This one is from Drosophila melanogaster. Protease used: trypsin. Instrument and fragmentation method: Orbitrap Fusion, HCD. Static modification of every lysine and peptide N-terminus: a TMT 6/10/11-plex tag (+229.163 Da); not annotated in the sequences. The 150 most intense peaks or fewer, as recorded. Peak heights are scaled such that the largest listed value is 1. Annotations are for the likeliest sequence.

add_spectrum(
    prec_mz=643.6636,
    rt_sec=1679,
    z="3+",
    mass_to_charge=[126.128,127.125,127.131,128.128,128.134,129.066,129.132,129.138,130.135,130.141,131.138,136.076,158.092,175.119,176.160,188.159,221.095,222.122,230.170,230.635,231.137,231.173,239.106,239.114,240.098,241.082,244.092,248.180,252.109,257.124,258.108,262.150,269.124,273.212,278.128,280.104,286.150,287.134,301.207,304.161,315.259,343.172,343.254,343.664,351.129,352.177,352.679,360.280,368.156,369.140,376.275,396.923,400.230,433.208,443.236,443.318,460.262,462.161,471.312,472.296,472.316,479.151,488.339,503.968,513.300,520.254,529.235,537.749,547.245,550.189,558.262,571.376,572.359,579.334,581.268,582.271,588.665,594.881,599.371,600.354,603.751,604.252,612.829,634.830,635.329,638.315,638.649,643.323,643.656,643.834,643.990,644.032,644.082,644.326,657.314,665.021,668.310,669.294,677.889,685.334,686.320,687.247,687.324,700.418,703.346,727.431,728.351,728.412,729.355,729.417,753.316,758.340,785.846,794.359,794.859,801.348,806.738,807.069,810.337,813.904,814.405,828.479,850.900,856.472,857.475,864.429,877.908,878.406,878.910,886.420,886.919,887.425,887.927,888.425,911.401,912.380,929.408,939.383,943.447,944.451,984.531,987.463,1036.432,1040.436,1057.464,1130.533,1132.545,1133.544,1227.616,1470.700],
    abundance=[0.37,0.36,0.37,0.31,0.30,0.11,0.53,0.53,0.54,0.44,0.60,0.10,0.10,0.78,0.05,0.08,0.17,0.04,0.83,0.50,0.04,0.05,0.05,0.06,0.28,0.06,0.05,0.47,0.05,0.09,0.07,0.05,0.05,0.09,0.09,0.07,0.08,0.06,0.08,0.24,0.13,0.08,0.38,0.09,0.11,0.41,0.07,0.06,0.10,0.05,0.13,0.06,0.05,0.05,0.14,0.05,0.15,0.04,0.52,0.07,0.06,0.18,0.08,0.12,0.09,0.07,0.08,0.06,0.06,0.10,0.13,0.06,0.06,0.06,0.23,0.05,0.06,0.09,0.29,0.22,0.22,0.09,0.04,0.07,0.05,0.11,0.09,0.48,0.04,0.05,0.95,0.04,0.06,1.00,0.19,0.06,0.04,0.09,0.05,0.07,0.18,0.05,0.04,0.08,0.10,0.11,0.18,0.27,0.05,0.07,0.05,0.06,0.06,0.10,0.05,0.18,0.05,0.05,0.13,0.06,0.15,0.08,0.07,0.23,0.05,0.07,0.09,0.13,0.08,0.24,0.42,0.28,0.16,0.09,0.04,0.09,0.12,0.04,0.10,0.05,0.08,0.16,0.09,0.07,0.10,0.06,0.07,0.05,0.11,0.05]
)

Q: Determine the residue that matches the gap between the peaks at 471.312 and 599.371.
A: Observed difference: 128.059. Matching residue: glutamine (Q). Residue mass: 128.059.

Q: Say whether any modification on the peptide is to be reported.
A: No, none.

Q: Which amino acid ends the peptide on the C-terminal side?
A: Arginine (R)

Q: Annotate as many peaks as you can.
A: 175.119: y1 +R | 304.161: y2 +E | 460.262: y3 +R | 230.635: y3^2 | 703.346: y5 +QD | 352.177: y5^2 | 537.749: y8^2 +QQD | 343.254: b1 +L | 471.312: b2 +Q | 599.371: b3 +Q | 727.431: b4 +Q | 158.092: y1-NH3 | 286.150: y2-H2O | 287.134: y2-NH3 | 443.236: y3-NH3 | 222.122: y3-NH3^2 | 558.262: y4-NH3 | 685.334: y5-H2O | 686.320: y5-NH3 | 343.172: y5-H2O^2 | 343.664: y5-NH3^2 | 801.348: y6-NH3 | 929.408: y7-NH3 | 1057.464: y8-NH3 | 529.235: y8-NH3^2 | 315.259: a1 | 443.318: a2 | 571.376: a3 | 230.170: whole tag | 126.128: tag reporter | 127.125: tag reporter | 127.131: tag reporter | 128.128: tag reporter | 128.134: tag reporter | 129.132: tag reporter | 129.138: tag reporter | 130.135: tag reporter | 130.141: tag reporter | 131.138: tag reporter | 231.137: y3^2 iso1 | 231.173: whole tag iso1 | 352.679: y5^2 iso1 | 472.316: b2 iso1 | 687.324: y5-NH3 iso1

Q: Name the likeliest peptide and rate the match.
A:
1) LQQQQQQDQDRER, 99%

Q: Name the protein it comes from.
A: IP13321p (Dmel\CG15784, Q9W4C1), residues 7 to 19.

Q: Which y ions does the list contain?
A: y1, y2, y3, y5 and y8.

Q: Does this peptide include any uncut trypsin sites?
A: Yes; the enzyme missed 1, after R11.